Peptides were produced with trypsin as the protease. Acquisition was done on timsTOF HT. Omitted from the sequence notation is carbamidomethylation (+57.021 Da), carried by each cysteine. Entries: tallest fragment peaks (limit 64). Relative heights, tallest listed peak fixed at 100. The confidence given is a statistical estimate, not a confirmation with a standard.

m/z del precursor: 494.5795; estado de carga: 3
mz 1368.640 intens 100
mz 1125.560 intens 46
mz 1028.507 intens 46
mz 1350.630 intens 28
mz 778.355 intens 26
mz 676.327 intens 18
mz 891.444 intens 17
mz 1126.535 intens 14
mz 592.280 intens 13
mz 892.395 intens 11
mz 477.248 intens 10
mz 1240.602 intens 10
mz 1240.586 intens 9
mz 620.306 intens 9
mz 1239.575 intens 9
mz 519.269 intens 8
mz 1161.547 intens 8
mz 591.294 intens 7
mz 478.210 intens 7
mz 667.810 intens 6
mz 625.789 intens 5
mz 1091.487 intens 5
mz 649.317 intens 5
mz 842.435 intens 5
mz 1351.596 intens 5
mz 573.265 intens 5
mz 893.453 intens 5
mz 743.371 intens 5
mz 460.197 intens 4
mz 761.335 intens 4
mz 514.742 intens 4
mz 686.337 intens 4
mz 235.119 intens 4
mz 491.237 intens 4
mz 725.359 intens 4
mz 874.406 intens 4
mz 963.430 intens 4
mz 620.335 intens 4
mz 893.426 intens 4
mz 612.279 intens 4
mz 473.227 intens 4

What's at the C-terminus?
K, that is, lysine.

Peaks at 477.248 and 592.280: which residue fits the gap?
For a gap of 115.032, the match is aspartate (D), with residue mass 115.027.

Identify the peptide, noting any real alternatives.
* IENPHLWDAQMK 99%

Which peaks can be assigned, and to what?
477.25 y4+, 592.28 y5+, 778.36 y6+, 891.44 y7+, 1028.51 y8+, 1125.56 y9+, 620.31 y10++, 1368.64 y11+, 591.29 b5+, 761.34 y6-NH3+, 874.41 y7-NH3+, 1350.63 y11-H2O+, 1351.60 y11-NH3+, 235.12 int. PH, 478.21 int. ENPH, 649.32 int. PHLWD

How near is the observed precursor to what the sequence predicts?
The m/z calculates to 494.5784, so the error is +2.3 ppm.

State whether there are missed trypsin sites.
No missed sites.

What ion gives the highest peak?
The m/z 1368.640 peak is y11+, meaning the last 11 residues (ENPHLWDAQMK), charge 1+.